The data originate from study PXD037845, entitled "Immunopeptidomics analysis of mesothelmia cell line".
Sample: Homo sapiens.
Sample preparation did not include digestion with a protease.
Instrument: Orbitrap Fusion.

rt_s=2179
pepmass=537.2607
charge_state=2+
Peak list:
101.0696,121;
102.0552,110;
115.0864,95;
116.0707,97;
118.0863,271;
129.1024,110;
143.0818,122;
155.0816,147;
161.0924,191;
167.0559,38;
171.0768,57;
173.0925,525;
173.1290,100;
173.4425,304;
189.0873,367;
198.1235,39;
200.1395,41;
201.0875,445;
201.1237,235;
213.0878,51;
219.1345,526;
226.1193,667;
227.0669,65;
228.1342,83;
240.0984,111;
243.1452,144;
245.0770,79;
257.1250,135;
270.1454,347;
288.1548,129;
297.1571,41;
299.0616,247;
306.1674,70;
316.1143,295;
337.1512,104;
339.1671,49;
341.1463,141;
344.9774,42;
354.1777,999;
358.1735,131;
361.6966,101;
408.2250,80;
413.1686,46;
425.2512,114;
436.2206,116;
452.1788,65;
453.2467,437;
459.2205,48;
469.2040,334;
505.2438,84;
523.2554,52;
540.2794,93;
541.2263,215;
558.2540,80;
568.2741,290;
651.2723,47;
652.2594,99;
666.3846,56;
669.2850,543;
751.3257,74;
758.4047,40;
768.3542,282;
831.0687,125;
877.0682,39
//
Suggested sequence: AEDPQQVSTV
How sure: confident, 99%
Other candidates: none
Formula: C44H72N12O19 | Precursor error: +3.0 ppm | Share of listed intensity explained: 54% | Bonds covered: 8 of 9 | From protein: Thioredoxin domain-containing protein 16 (TXNDC16, Q9P2K2) | Organism: Homo sapiens | Measured neutral mass: 1072.507 Da | Order taken from the database: A1-E2
Peaks accounted for: 354.1777 (int PQQ) | 669.2850 (b6) | 219.1345 (y2) | 173.0925 (a2) | 201.0875 (b2) | 453.2467 (int PQQV) | 469.2040 (int DPQQ) | 316.1143 (b3) | 768.3542 (b7) | 118.0863 (y1) | 201.1237 (y2-H2O) | 541.2263 (b5) | 341.1463 (int DPQ) | 288.1548 (y3-H2O) | 101.0696 (immonium Q) | 102.0552 (immonium E) | 652.2594 (b6-NH3) | 540.2794 (int PQQVS) | 751.3257 (b7-NH3) | 306.1674 (y3) | 651.2723 (b6-H2O) | 413.1686 (b4) | 758.4047 (y7)